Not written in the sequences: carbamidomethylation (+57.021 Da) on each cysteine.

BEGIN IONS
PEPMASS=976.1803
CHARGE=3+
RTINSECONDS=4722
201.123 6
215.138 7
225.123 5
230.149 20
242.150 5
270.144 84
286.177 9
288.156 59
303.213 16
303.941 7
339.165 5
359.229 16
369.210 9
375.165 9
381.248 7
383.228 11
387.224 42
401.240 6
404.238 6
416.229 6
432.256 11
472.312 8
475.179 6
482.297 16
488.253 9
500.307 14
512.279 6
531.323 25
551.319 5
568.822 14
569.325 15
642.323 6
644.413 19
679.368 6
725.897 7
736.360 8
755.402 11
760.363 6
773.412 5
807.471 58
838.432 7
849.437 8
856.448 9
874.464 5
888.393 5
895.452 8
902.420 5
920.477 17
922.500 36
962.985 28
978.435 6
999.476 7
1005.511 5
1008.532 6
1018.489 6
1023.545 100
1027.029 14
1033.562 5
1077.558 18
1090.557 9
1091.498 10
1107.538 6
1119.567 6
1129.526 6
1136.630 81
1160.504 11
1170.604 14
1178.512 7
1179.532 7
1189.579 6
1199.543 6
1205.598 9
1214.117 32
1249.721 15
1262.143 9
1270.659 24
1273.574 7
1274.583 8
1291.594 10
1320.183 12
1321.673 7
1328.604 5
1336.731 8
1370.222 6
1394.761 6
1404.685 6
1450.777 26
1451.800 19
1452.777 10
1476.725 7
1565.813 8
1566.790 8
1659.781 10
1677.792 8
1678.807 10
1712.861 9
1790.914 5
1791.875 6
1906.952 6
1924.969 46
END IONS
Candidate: TSVVLSWTKPDFDGGSIITDYLVERK
Probability correct: 99%
Lower-ranked matches: -
Mods: none
Monoisotopic mass: 2925.5124 Da
Share of listed intensity explained: 77%
Backbone bonds with an ion: 20 of 25
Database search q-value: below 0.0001
Source protein: Titin (Ttn, A2ASS6)
Position in protein: 29266-29291
Order not shown by the fragments: T1-V3, P10-D11, R25-K26
Peak annotations:
mz,ion
1023.545,y8
270.144,b3-H2O
1136.630,y9
288.156,b3
807.471,y6
1924.969,y17
387.224,b4
922.500,y7
1214.117,y21 2+
962.985,y17 2+
1450.777,y13
531.323,y4
1270.659,y22 2+
230.149,internal TK
644.413,y5
1077.558,y19 2+
303.213,y2
359.229,a4
482.297,b5-H2O
1249.721,y10
569.325,b6-H2O
1027.029,y18 2+
500.307,b5
1170.604,y20 2+
568.822,y9 2+
1320.183,y23 2+
755.402,b7-H2O
432.256,y3
1678.807,b16 13C
1659.781,b16-H2O
1712.861,y15
488.253,internal LSWT
369.210,b4-H2O
856.448,b8-H2O
286.177,internal SVV
1205.598,y21-NH3 2+
375.165,internal SWT
1262.143,y22-NH3 2+
472.312,a5
1677.792,b16
1336.731,y11
1565.813,y14
215.138,internal IT
1476.725,b13
725.897,y13 2+
404.238,y6 2+
475.179,internal PDFD
1906.952,y17-H2O
201.123,internal LS
1189.579,b22-H2O 2+
512.279,y8 2+
416.229,internal WTK
874.464,b8
1790.914,b17
773.412,b7

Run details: The analysed material came from Mus musculus. Tissue proteins run briefly into an SDS-PAGE gel, single band excised, trypsin digested; label-free shotgun LC-MS/MS on a Q Exactive HF; Mascot search against mouse SwissProt. Proteolysis was carried out with trypsin. Fragmentation by HCD; spectra measured on Q Exactive HF.